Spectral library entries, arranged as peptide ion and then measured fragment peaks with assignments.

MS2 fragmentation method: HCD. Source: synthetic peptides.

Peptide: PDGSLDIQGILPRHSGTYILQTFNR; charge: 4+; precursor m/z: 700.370
110.072; 13 "immonium H" / 120.081; 20 "immonium F" / 129.102; 11 / 136.076; 41 "immonium Y" / 175.119; 19 "y1" /
185.092; 18 "a2" / 199.181; 10 / 201.123; 8 "internal SL" / 213.087; 22 "b2" / 242.150; 11 "internal IQ" /
270.109; 12 "b3" / 272.135; 9 "y2-17" / 289.161; 8 "y2" / 324.167; 12 "y5-18^2" / 357.137; 9 "b4" /
373.167; 8 / 436.230; 27 "y3" / 442.214; 11 / 458.245; 8 / 521.230; 8 /
537.278; 75 "y4" / 567.237; 15 "b6-18" / 576.301; 19 / 582.304; 11 "b17^3" / 582.637; 13 "b17^3+i" /
585.250; 67 "b6" / 621.323; 14 / 627.328; 24 / 636.660; 10 "b18^3" / 637.330; 8 /
647.325; 17 "y5-18" / 648.308; 27 "y5-17" / 665.336; 100 "y5" / 682.365; 8 / 698.335; 13 "b7" /
771.394; 10 / 778.420; 97 "y6" / 799.376; 8 / 826.396; 7 "b8" / 836.949; 7 /
837.431; 9 "b23^3" / 845.445; 36 "y14^2" / 863.949; 14 "b17-18^2" / 864.451; 19 "b17-18^2+i" / 865.433; 8 /
872.950; 15 "b17^2" / 883.414; 13 "b9" / 884.456; 13 / 891.505; 25 "y7" / 901.987; 19 "y15^2" /
912.468; 8 / 940.485; 10 / 945.477; 12 "b18-18^2" / 954.485; 23 "b18^2" / 958.525; 8 "y16^2" /
959.042; 8 / 978.529; 8 "y17-17^2" / 987.042; 41 "y17^2" / 996.501; 8 "b10" / 997.534; 11 /
1011.031; 7 "b19^2" / 1051.069; 13 "y18^2" / 1051.566; 19 "y18^2+i" / 1054.568; 11 "y8"
Match confidence: high